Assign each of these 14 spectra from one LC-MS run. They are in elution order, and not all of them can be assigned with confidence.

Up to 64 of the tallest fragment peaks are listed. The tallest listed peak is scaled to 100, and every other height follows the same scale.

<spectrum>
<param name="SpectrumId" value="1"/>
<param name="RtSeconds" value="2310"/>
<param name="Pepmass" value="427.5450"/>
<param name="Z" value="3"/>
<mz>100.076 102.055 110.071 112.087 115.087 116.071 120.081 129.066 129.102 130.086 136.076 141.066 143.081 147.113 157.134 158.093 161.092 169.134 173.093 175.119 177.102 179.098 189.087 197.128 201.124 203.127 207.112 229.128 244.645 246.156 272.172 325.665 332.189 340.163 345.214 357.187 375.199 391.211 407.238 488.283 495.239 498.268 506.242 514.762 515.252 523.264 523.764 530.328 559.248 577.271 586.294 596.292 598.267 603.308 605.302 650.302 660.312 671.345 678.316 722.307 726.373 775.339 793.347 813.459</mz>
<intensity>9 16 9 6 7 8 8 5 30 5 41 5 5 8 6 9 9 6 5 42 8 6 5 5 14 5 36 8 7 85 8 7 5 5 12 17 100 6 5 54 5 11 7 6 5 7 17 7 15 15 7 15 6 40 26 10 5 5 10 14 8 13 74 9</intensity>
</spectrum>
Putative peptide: AYREGTDLEAR, 0.99
PTMs: none | Precursor mass error: -2.0 ppm | Explained intensity: 65% | Backbone bonds with an ion: 8 of 10
Ion assignments:
| m/z | ion |
|---|---|
| 375.199 | y3 |
| 246.156 | y2 |
| 793.347 | b7 |
| 488.283 | y4 |
| 175.119 | y1 |
| 136.076 | Y immonium |
| 603.308 | y5 |
| 207.112 | a2 |
| 523.764 | y9^2 |
| 357.187 | y3-H2O |
| 102.055 | E immonium |
| 577.271 | b5 |
| 596.292 | y10-H2O^2 |
| 775.339 | b7-H2O |
| 678.316 | b6 |
| 158.093 | y1-NH3 |
| 229.128 | y2-NH3 |
| 244.645 | y4^2 |
| 391.211 | b3 |
| 112.087 | R-NH3 immonium |
| 514.762 | y9-H2O^2 |
| 179.098 | y3-H2O^2 |
| 515.252 | y9-NH3^2 |
| 660.312 | b6-H2O |

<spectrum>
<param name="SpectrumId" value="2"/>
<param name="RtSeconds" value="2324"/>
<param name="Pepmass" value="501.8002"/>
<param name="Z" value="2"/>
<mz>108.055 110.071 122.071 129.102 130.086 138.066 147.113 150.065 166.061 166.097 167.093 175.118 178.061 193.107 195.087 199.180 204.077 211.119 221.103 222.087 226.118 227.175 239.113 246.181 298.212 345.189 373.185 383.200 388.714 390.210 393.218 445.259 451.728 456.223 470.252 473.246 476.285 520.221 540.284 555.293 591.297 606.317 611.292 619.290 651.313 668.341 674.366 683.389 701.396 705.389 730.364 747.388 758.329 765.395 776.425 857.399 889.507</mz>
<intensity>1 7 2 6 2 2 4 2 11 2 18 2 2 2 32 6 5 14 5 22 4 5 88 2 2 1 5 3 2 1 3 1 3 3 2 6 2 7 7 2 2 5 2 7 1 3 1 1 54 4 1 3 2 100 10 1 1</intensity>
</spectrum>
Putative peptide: LLAVSSEKR, 0.90
PTMs: none | Precursor mass error: -1.1 ppm | Explained intensity: 8% | Backbone bonds with an ion: 5 of 8
Ion assignments:
| m/z | ion |
|---|---|
| 776.425 | y7 |
| 199.180 | a2 |
| 606.317 | y5 |
| 227.175 | b2 |
| 705.389 | y6 |
| 298.212 | b3 |
| 175.118 | y1 |
| 388.714 | y7^2 |
| 445.259 | y8^2 |
| 889.507 | y8 |
Probably mixed in: THPQFM(+15.99)VK [z=2] - y1 147.113, b2 239.113, y2 246.181, y3 393.218, y4 540.284, b5 611.292, y5 668.341, b6 758.329, y6 765.395, b7 857.399

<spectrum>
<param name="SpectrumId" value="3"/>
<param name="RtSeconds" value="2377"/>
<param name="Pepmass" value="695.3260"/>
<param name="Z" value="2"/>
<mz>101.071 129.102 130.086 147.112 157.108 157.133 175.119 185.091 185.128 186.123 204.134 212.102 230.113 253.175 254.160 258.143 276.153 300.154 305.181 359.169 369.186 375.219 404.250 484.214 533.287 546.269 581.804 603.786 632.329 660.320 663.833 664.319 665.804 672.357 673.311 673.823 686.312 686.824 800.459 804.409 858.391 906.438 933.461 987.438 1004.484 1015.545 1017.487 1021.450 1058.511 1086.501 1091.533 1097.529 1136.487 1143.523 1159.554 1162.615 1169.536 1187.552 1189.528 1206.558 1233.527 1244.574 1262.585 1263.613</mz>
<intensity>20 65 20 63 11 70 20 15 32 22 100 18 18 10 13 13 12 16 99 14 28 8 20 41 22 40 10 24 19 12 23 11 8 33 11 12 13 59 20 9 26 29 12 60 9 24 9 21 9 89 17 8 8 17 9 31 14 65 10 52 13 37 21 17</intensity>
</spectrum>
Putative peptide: RPDDTPETMTAR, 0.90
PTMs: none | Precursor mass error: +1.5 ppm | Explained intensity: 15% | Backbone bonds with an ion: 5 of 11
Ion assignments:
| m/z | ion |
|---|---|
| 686.824 | prec-NH3^2 |
| 484.214 | b4 |
| 906.438 | y8 |
| 369.186 | b3 |
| 1021.450 | y9 |
| 175.119 | y1 |
| 254.160 | b2 |
| 1233.527 | y11 |
| 686.312 | prec-H2O^2 |
| 157.108 | y1-H2O |
| 1136.487 | y10 |
Probably mixed in: ALDSAERDEVTGK [z=2] - y1 147.112, b2 185.128, y2 204.134, b3 300.154, y3 305.181, y4 404.250, y5 533.287, b8 858.391, y8 933.461, b9 987.438, b10 1086.501, y10 1091.533, b11 1187.552, y11 1206.558, b12 1244.574

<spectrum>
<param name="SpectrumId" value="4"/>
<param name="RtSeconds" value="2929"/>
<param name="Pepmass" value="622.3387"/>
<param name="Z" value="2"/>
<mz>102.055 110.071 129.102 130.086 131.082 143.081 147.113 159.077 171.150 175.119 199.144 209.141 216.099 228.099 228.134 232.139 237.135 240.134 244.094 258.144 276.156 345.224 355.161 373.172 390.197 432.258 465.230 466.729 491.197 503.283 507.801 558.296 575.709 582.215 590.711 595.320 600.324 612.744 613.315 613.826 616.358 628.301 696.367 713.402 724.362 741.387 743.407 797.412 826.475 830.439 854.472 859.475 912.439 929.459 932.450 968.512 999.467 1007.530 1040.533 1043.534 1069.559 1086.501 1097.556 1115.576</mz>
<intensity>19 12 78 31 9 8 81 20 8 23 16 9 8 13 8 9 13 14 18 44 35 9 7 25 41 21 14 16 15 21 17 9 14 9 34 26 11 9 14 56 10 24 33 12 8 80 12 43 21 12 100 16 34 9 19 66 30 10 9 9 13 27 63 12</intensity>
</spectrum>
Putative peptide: NDRELLLNEK, 0.99
PTMs: none | Precursor mass error: +4.8 ppm | Explained intensity: 57% | Backbone bonds with an ion: 6 of 9
Ion assignments:
| m/z | ion |
|---|---|
| 854.472 | b7 |
| 147.113 | y1 |
| 741.387 | b6 |
| 129.102 | y1-H2O |
| 968.512 | b8 |
| 1097.556 | b9 |
| 613.826 | prec-NH3^2 |
| 258.144 | y2-H2O |
| 390.197 | y3 |
| 276.156 | y2 |
| 130.086 | y1-NH3 |
| 373.172 | y3-NH3 |
| 628.301 | b5 |
| 826.475 | a7 |
| 503.283 | y4 |
| 102.055 | E immonium |
| 244.094 | int. NE |
| 507.801 | y8^2 |
| 1069.559 | a9 |
| 616.358 | y5 |
| 228.134 | int. LN |
| 216.099 | int. NE-CO |
| 724.362 | b6-NH3 |

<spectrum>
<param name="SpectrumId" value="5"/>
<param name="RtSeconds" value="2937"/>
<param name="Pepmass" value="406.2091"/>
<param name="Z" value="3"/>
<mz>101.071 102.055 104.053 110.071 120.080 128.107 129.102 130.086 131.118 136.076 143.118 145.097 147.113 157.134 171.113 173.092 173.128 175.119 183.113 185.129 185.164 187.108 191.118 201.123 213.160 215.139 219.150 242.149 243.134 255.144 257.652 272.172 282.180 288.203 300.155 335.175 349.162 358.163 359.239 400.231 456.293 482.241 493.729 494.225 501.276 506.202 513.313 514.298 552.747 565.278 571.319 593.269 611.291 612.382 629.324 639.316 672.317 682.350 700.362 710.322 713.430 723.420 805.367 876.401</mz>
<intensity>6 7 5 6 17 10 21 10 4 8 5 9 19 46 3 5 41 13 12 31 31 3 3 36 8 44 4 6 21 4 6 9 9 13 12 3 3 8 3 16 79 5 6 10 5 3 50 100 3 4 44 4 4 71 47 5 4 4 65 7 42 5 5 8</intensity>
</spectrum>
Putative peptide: VIQAGHEFGMK, 0.90
PTMs: none | Precursor mass error: -1.3 ppm | Explained intensity: 16% | Backbone bonds with an ion: 7 of 10
Ion assignments:
| m/z | ion |
|---|---|
| 185.164 | a2 |
| 129.102 | y1-H2O |
| 147.113 | y1 |
| 120.080 | F immonium |
| 494.225 | y9-NH3^2 |
| 130.086 | y1-NH3 |
| 876.401 | y8 |
| 213.160 | b2 |
| 102.055 | E immonium |
| 101.071 | Q immonium |
| 110.071 | H immonium |
| 493.729 | y9-H2O^2 |
| 482.241 | y4 |
| 805.367 | y7 |
| 104.053 | M immonium |
| 593.269 | y5-H2O |
| 611.291 | y5 |
| 335.175 | y3 |
Probably mixed in: VTVLQPR [z=2] - y1 175.119, b2 201.123, y2 272.172, y3 400.231, y4 513.313, y5 612.382, y6 713.430

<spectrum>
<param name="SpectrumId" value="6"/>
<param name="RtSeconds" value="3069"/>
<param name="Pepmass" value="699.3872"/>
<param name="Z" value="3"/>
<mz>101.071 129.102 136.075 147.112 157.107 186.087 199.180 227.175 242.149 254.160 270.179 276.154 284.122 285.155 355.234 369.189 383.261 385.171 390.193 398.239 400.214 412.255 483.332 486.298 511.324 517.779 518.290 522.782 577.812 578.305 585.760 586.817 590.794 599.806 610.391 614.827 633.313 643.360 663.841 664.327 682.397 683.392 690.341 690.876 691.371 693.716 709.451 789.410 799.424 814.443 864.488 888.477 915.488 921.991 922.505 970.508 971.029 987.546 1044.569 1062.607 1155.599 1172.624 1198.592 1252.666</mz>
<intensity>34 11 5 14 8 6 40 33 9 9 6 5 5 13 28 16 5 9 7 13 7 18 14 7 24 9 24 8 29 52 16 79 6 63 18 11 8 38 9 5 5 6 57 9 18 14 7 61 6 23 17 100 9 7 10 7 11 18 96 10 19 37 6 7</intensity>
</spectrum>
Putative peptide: RPDAAGAPAARPAPGAAVPGAVR, 0.60
Ion assignments:
| m/z | ion |
|---|---|
| 789.410 | b9-H2O |
| 864.488 | y20^2 |
| 369.189 | b3 |
| 693.716 | prec-NH3^3 |
| 1062.607 | y12 |
| 254.160 | b2 |
| 517.779 | b11^2 |
| 157.107 | y1-H2O |
| 970.508 | y22^2 |
| 921.991 | y21^2 |
| 799.424 | b18^2 |
Probably mixed in: ILQGVVVGDKNEK [z=2] - y1 147.112, b2 227.175, y2 276.154, b3 355.234, b4 412.255, b5 511.324, y4 518.290, b6 610.391, y6 690.341, y8 888.477, y9 987.546, y10 1044.569, y11 1172.624

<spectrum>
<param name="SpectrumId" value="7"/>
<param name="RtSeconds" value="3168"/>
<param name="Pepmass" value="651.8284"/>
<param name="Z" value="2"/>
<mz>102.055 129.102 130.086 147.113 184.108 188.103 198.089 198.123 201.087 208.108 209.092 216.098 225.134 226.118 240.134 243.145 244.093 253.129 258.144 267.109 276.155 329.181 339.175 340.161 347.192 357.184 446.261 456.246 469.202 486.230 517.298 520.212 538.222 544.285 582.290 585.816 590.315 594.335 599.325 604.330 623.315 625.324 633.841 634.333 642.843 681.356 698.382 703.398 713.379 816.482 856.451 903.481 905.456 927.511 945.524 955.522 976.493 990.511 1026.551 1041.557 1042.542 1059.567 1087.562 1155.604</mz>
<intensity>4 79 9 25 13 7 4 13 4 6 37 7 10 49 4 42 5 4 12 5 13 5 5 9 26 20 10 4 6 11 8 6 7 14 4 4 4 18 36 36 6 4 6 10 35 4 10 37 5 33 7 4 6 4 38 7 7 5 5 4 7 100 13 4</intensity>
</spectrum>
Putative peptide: NTPSAEIVDQTK, 0.90
PTMs: none | Precursor mass error: -3.1 ppm | Explained intensity: 22% | Backbone bonds with an ion: 6 of 11
Ion assignments:
| m/z | ion |
|---|---|
| 129.102 | y1-H2O |
| 703.398 | y6 |
| 147.113 | y1 |
| 544.285 | y10^2 |
| 1087.562 | y10 |
| 130.086 | y1-NH3 |
| 188.103 | a2 |
| 216.098 | b2 |
| 990.511 | y9 |
| 102.055 | E immonium |
| 590.315 | y5 |
| 198.089 | b2-H2O |
| 903.481 | y8 |
Probably mixed in: NKNELVSAVAEK [z=2] - b2 243.145, y2 276.155, y3 347.192, y4 446.261, b4 486.230, y5 517.298, y6 604.330, b6 698.382, y8 816.482, b8 856.451, y9 945.524, b9 955.522, b10 1026.551, y10 1059.567, b11 1155.604

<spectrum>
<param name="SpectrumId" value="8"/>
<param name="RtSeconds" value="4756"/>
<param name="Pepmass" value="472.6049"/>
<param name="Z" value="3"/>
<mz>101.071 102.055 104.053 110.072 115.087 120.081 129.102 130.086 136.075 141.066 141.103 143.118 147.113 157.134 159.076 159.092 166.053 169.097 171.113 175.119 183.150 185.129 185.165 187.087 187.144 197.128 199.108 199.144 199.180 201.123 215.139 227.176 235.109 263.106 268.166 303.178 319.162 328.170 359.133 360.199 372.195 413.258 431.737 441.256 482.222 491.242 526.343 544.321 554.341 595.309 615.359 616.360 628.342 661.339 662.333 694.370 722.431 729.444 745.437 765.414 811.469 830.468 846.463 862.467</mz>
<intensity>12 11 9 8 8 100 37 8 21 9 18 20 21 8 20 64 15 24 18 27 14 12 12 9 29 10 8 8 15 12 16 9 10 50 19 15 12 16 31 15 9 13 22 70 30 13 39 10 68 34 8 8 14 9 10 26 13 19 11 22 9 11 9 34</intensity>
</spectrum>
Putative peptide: RNGLIPAVIYGDK, 0.99
PTMs: none | Precursor mass error: -0.3 ppm | Explained intensity: 38% | Backbone bonds with an ion: 9 of 12
Ion assignments:
| m/z | ion |
|---|---|
| 441.256 | b4 |
| 554.341 | b5 |
| 526.343 | a5 |
| 129.102 | y1-H2O |
| 862.467 | y8 |
| 595.309 | y5 |
| 482.222 | y4 |
| 694.370 | y6 |
| 431.737 | y8^2 |
| 765.414 | y7 |
| 136.075 | Y immonium |
| 147.113 | y1 |
| 268.166 | int. PAV |
| 328.170 | b3 |
| 722.431 | b7 |
| 319.162 | y3 |
| 130.086 | y1-NH3 |
Probably mixed in: KGEVVGIAGLMGAGR [z=3] - y1 175.119, y3 303.178, y4 360.199, y5 491.242, b9 811.469

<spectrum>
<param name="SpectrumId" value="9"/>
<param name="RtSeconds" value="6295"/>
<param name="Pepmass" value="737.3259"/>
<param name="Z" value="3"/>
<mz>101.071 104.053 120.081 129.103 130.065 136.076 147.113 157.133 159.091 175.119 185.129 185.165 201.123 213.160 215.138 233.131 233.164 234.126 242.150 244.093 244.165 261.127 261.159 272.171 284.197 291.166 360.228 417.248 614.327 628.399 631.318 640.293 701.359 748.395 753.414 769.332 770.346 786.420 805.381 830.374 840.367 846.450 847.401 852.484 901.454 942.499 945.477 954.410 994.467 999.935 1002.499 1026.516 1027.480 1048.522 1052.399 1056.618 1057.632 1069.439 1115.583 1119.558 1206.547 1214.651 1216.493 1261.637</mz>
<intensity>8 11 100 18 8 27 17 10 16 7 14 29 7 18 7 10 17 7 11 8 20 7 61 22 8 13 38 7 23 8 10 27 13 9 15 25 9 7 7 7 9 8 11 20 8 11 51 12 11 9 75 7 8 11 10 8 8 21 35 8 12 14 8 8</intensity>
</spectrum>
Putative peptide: LAYDNGVNFFDNAEGYESGK, 0.99
PTMs: none | Precursor mass error: -1.9 ppm | Explained intensity: 32% | Backbone bonds with an ion: 10 of 19
Ion assignments:
| m/z | ion |
|---|---|
| 120.081 | F immonium |
| 640.293 | y6 |
| 136.076 | Y immonium |
| 769.332 | y7 |
| 1069.439 | y10 |
| 129.103 | y1-H2O |
| 147.113 | y1 |
| 185.129 | b2 |
| 291.166 | y3 |
| 954.410 | y9 |
| 994.467 | b9 |
| 847.401 | b8 |
| 1052.399 | y10-NH3 |
| 157.133 | a2 |
| 840.367 | y8 |
| 1216.493 | y11 |
| 830.374 | b8-NH3 |
Probably mixed in: IFVLGPFSPGQGQK [z=2] - b2 261.159, b3 360.228, y6 614.327, y7 701.359, y9 945.477, y10 1002.499, y11 1115.583, y12 1214.651

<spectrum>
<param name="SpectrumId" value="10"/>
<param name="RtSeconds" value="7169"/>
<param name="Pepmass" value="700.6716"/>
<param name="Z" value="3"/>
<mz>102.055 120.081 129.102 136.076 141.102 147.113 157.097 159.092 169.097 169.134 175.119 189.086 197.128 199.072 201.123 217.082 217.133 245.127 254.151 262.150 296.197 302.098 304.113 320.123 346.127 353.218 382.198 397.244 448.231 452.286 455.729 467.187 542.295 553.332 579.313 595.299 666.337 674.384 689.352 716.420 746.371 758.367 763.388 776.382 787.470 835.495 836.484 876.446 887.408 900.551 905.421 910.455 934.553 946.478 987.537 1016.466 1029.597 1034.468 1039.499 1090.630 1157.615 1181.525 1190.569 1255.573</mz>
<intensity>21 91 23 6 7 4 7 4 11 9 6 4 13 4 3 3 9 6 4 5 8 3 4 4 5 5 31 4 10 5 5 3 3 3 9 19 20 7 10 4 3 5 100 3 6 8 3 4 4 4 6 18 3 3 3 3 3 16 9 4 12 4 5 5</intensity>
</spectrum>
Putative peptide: GVPVVTYESEEFPAFWSR, 0.99
PTMs: none | Precursor mass error: -3.3 ppm | Explained intensity: 76% | Backbone bonds with an ion: 14 of 17
Ion assignments:
| m/z | ion |
|---|---|
| 763.388 | y6 |
| 120.081 | F immonium |
| 382.198 | y6^2 |
| 129.102 | a2 |
| 102.055 | E immonium |
| 666.337 | y5 |
| 595.299 | y4 |
| 910.455 | y7 |
| 197.128 | int. VP |
| 169.097 | int. PA |
| 689.352 | int. PVVTYE |
| 448.231 | y3 |
| 1039.499 | y8 |
| 169.134 | int. VP-CO |
| 296.197 | int. VPV |
| 157.097 | b2 |
| 141.102 | int. PA-CO |
| 245.127 | y2-NH3 |
| 136.076 | Y immonium |
| 175.119 | y1 |
| 353.218 | b4 |
| 1255.573 | y10 |
| 346.127 | int. ESE |
| 262.150 | y2 |
| 452.286 | b5 |
| 455.729 | y7^2 |
| 159.092 | W immonium |
| 254.151 | b3 |
| 189.086 | int. ES-CO |
| 199.072 | int. ES-H2O |
| 397.244 | int. PVVT |
| 217.082 | int. ES |
| 553.332 | b6 |
| 201.123 | int. VT |
Probably mixed in: DGEAELLSEIGLR [z=2] - b3 302.098, y6 674.384, y7 787.470, y8 900.551, y9 1029.597

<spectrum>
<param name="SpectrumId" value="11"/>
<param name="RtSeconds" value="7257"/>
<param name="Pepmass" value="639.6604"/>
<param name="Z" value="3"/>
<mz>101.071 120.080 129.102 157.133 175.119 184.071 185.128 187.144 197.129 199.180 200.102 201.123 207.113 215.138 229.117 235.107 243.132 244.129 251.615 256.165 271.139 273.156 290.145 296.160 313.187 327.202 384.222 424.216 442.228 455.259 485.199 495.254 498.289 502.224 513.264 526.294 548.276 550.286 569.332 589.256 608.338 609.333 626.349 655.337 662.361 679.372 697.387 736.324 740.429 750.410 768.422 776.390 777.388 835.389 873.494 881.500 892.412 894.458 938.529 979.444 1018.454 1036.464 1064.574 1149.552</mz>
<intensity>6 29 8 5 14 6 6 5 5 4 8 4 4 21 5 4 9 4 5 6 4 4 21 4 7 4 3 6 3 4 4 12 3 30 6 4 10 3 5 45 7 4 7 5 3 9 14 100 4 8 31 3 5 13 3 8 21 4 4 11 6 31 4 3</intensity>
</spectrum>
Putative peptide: ELAQALAAIGSGVFSPDDR, 0.99
PTMs: none | Precursor mass error: -2.4 ppm | Explained intensity: 86% | Backbone bonds with an ion: 16 of 18
Ion assignments:
| m/z | ion |
|---|---|
| 736.324 | y6 |
| 589.256 | y5 |
| 1036.464 | y10 |
| 768.422 | b8 |
| 502.224 | y4 |
| 120.080 | F immonium |
| 215.138 | a2 |
| 892.412 | y8 |
| 290.145 | y2 |
| 697.387 | b7 |
| 175.119 | y1 |
| 835.389 | y7 |
| 495.254 | b5-H2O |
| 979.444 | y9 |
| 679.372 | b7-H2O |
| 243.132 | b2 |
| 750.410 | b8-H2O |
| 881.500 | b9 |
| 200.102 | int. AQ |
| 626.349 | b6 |
| 313.187 | int. LAQ |
| 608.338 | b6-H2O |
| 424.216 | b4-H2O |
| 1018.454 | y10-H2O |
| 101.071 | Q immonium |
| 185.128 | int. LA |
| 513.264 | b5 |
| 256.165 | int. ALA |
| 251.615 | y4^2 |
| 157.133 | int. LA-CO |
| 1064.574 | b12-H2O |
| 235.107 | int. FS |
| 296.160 | b3-H2O |
| 207.113 | int. FS-CO |
| 327.202 | int. ALAA |
| 244.129 | int. SGV |
| 938.529 | b10 |
| 271.139 | int. AQA |
| 740.429 | a8 |
| 894.458 | y18^2 |
| 485.199 | y4-NH3 |
| 384.222 | int. LAQA |
| 1149.552 | y11 |
| 442.228 | b4 |

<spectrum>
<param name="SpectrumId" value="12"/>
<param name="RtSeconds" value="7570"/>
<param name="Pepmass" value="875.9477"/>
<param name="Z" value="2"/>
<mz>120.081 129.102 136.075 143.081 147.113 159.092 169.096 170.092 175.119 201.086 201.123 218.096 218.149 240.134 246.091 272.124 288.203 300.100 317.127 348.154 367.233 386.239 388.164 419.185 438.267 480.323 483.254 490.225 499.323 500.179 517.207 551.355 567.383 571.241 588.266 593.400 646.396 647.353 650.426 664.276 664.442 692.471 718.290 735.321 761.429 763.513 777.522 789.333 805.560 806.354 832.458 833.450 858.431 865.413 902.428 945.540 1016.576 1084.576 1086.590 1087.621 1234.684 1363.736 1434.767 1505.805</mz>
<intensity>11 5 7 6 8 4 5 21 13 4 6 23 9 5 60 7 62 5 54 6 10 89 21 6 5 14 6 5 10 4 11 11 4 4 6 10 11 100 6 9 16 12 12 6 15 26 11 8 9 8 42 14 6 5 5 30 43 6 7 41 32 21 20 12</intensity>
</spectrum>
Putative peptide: NMAAEFAALADFLPAAK, 0.99
PTMs: none | Precursor mass error: +2.8 ppm | Explained intensity: 62% | Backbone bonds with an ion: 14 of 16
Ion assignments:
| m/z | ion |
|---|---|
| 386.239 | y4 |
| 246.091 | b2 |
| 317.127 | b3 |
| 1016.576 | y10 |
| 832.458 | y8 |
| 1087.621 | y11 |
| 1234.684 | y12 |
| 945.540 | y9 |
| 218.096 | a2 |
| 388.164 | b4 |
| 1363.736 | y13 |
| 1434.767 | y14 |
| 761.429 | y7 |
| 718.290 | b7-NH3 |
| 1505.805 | y15 |
| 517.207 | b5 |
| 120.081 | F immonium |
| 646.396 | y6 |
| 499.323 | y5 |
| 218.149 | y2 |
| 664.276 | b6 |
| 789.333 | b8-NH3 |
| 147.113 | y1 |
| 806.354 | b8 |
| 272.124 | int. AAE |
| 201.123 | y2-NH3 |
| 735.321 | b7 |
| 348.154 | int. AEF |
| 143.081 | int. AA |
| 240.134 | int. PAA |
| 300.100 | b3-NH3 |
| 169.096 | int. PA |
| 129.102 | y1-H2O |
| 500.179 | b5-NH3 |
| 201.086 | int. AE |

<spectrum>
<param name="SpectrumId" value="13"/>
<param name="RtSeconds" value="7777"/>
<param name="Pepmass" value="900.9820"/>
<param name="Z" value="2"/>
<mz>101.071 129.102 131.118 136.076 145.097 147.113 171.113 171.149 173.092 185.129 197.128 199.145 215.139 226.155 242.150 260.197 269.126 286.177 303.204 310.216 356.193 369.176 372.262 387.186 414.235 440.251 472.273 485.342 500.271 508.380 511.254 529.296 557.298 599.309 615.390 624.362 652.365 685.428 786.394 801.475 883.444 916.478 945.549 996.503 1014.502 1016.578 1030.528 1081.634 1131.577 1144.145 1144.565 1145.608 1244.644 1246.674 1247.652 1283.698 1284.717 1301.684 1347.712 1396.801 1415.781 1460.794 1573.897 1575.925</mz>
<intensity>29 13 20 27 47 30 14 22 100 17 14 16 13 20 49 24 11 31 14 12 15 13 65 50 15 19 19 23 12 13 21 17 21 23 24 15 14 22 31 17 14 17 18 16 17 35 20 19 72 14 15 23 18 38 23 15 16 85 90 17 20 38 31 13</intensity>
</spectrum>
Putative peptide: IGTDLGLTNDWAANVIK, 0.99
PTMs: none | Precursor mass error: +4.3 ppm | Explained intensity: 29% | Backbone bonds with an ion: 10 of 16
Ion assignments:
| m/z | ion |
|---|---|
| 1301.684 | y12 |
| 1131.577 | y10 |
| 387.186 | b4 |
| 147.113 | y1 |
| 260.197 | y2 |
| 615.390 | y6 |
| 557.298 | b6 |
| 1030.528 | y9 |
| 472.273 | a5 |
| 1244.644 | y11 |
| 916.478 | y8 |
| 529.296 | a6 |
| 356.193 | int. AANV |
| 652.365 | b7-H2O |
| 171.113 | b2 |
| 129.102 | y1-H2O |
| 369.176 | b4-H2O |
| 500.271 | b5 |
Probably mixed in: TALQNAASVASLLITTEAM(+15.99)IAELPKK [z=3] - b2 173.092, b3 286.177, y3 372.262, b4 414.235, y4 485.342, y6 685.428, y8 945.549, y9 1016.578, y11 1246.674, y12 1347.712, y13 1460.794

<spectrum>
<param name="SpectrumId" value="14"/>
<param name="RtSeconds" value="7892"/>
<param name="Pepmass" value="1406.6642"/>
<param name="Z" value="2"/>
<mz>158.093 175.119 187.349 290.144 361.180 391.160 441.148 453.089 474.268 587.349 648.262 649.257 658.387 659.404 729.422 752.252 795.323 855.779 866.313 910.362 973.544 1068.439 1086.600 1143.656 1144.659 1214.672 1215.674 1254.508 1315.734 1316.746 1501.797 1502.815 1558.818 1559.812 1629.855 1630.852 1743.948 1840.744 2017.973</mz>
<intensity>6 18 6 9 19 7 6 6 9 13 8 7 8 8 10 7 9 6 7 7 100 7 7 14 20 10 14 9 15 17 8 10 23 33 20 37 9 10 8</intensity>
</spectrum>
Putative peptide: DAGFEQFDC(+57.02)IAGGETAGIPFAALLADR, 0.99
PTMs: carbamidomethylation on C9 | Precursor mass error: -1.3 ppm | Explained intensity: 73% | Backbone bonds with an ion: 17 of 26
Ion assignments:
| m/z | ion |
|---|---|
| 973.544 | y9 |
| 1630.852 | y17 iso1 |
| 1559.812 | y16 iso1 |
| 1558.818 | y16 |
| 1629.855 | y17 |
| 361.180 | y3 |
| 175.119 | y1 |
| 1316.746 | y13 iso1 |
| 1315.734 | y13 |
| 1143.656 | y11 |
| 587.349 | y5 |
| 729.422 | y7 |
| 474.268 | y4 |
| 290.144 | y2 |
| 1254.508 | b11 |
| 795.323 | b7 |
| 648.262 | b6 |
| 1501.797 | y15 |
| 658.387 | y6 |
| 910.362 | b8 |
| 391.160 | b4 |
| 158.093 | y1-NH3 |

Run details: Proteins were subjected to digestion with trypsin. Data were collected with HCD fragmentation on Orbitrap Exploris 480.